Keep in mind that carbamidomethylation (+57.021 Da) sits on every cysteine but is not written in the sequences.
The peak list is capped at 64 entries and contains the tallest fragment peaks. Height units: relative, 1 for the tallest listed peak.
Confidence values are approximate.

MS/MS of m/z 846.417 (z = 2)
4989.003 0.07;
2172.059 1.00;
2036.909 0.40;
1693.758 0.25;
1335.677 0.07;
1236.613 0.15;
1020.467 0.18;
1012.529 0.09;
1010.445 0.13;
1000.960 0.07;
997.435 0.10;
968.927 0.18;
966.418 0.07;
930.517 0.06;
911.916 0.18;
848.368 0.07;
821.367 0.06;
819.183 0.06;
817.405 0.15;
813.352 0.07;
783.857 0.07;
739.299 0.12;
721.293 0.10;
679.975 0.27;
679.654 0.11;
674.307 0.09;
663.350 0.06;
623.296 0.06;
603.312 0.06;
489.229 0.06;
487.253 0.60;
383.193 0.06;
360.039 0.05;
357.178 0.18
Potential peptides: {"NEIVFQYSNYLSSK": 0.60}
Measured neutral mass: 1690.819 Da
Peaks accounted for: y10 at 1236.613, y11 at 1335.677, b3 at 357.178, b5 at 603.312

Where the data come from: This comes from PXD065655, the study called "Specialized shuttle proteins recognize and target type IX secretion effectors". Taxon: Flavobacterium johnsoniae. Sample details: strain: CJ1827 (streptomycin-resistant derivative of ATCC 17061); material: cell lysate; medium: Casitone Yeast Extract (CYE); extract: anti-GFP co-immunoprecipitation after DSSO cross-linking. For digestion, trypsin was used. Analysis was carried out on Q Exactive Plus. Note that fragments of known charge are reported as if singly charged.